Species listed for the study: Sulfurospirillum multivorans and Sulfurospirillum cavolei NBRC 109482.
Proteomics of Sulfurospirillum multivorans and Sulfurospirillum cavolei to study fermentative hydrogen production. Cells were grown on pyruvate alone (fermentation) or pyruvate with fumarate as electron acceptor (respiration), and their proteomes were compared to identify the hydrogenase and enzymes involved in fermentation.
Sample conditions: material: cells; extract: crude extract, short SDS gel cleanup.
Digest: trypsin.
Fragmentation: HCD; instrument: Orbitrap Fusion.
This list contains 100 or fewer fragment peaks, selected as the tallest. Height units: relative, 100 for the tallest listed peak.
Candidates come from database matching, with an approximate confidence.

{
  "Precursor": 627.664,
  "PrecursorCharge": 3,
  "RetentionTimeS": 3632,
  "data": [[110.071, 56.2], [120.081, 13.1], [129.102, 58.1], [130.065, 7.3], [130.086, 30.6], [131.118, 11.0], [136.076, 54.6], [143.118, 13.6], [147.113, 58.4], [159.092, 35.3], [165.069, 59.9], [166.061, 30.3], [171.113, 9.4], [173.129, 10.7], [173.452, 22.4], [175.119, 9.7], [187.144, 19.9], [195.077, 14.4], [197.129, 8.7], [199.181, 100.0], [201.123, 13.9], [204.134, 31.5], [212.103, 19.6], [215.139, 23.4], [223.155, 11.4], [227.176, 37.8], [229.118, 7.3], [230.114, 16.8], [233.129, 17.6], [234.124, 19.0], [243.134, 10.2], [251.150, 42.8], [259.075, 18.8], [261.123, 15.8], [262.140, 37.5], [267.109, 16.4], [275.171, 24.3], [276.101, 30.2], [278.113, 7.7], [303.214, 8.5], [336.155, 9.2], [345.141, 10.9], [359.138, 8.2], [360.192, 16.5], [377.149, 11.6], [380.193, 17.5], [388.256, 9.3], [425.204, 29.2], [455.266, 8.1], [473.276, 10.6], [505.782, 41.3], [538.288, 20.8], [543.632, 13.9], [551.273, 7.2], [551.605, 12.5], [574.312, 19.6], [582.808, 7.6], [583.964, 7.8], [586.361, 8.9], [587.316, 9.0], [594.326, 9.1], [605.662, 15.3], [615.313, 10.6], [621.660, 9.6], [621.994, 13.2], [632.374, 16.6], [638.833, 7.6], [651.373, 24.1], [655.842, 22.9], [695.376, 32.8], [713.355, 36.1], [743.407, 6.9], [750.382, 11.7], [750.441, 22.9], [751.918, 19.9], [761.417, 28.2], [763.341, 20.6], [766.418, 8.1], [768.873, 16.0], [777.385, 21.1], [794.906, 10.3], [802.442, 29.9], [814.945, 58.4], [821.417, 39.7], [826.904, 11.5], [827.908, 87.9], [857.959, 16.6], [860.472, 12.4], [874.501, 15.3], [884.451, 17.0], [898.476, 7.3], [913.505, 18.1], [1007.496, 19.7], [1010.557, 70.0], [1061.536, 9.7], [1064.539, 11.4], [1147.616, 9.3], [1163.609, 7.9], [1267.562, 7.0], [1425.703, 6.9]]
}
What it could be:
1. LLTQDFVEDRFEIAGK (confidence 0.99)
Monoisotopic mass: 1879.9680 Da | Explained intensity: 30% | Backbone bonds with an ion: 11 of 15 | Organism: Sulfurospirillum multivorans
Fragment matches: 120.081 is imm F; 129.102 is y1-H2O; 130.086 is y1-NH3; 147.113 is y1; 199.181 is a2; 204.134 is y2; 227.176 is b2; 275.171 is y3; 345.141 is internal TQD; 388.256 is y4; 621.660 is parent-H2O 3+; 621.994 is parent-NH3 3+; 655.842 is y11 2+; 713.355 is y12 2+; 768.873 is y13-NH3 2+; 777.385 is y13 2+; 794.906 is b13-H2O 2+; 827.908 is y14 2+; 884.451 is y15 2+; 1064.539 is y9; 1163.609 is y10; 1425.703 is y12